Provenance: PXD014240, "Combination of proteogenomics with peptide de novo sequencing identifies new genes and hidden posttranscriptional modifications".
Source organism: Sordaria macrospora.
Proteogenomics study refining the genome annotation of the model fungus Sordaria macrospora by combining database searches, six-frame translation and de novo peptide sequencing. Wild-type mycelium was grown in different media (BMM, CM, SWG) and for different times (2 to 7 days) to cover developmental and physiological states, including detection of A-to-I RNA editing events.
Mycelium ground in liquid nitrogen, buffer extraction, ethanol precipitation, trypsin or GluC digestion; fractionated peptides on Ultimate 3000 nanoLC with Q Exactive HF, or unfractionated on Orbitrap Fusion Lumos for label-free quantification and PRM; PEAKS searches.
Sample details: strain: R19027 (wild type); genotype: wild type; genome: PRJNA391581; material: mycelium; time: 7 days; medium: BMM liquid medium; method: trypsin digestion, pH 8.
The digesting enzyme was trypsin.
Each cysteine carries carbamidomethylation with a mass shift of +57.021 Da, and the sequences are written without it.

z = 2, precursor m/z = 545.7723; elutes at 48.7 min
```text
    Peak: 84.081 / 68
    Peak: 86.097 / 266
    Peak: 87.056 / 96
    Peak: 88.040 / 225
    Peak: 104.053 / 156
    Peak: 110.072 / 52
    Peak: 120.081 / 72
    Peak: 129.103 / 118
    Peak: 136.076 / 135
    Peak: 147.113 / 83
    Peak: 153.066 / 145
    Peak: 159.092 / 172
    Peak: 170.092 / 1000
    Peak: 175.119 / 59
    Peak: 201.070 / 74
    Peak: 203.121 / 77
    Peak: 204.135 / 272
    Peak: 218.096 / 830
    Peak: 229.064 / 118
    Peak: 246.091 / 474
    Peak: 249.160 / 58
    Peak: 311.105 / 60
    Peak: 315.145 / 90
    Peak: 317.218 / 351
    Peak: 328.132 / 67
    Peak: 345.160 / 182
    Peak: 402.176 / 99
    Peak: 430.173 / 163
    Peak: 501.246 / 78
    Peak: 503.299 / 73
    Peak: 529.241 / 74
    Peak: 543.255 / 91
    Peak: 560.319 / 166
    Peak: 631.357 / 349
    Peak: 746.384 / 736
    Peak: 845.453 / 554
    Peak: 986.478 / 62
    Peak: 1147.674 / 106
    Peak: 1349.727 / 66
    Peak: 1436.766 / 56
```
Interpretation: NMVDAGWLGK (firm)
Monoisotopic mass: 1089.5277 Da | Bond coverage: 8 of 9 | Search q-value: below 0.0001 | Protein match: 3-hydroxybutyryl-CoA dehydrogenase (SMACR_07053, A0A8S8ZZ37) | Location: 297-306 | Taxon: Sordaria macrospora | Order not fixed by the main ion series: N1-M2
Assignments:
mz,ion
218.096,a2
746.384,y7
845.453,y8
246.091,b2
317.218,y3
631.357,y6
204.135,y2
86.097,immonium L/I
88.040,immonium D
345.160,b3
159.092,immonium W
560.319,y5
430.173,int DAGW
104.053,immonium M
129.103,y1-18
229.064,b2-17
87.056,a1
315.145,int AGW
147.113,y1
503.299,y4
84.081,immonium K-17
328.132,b3-17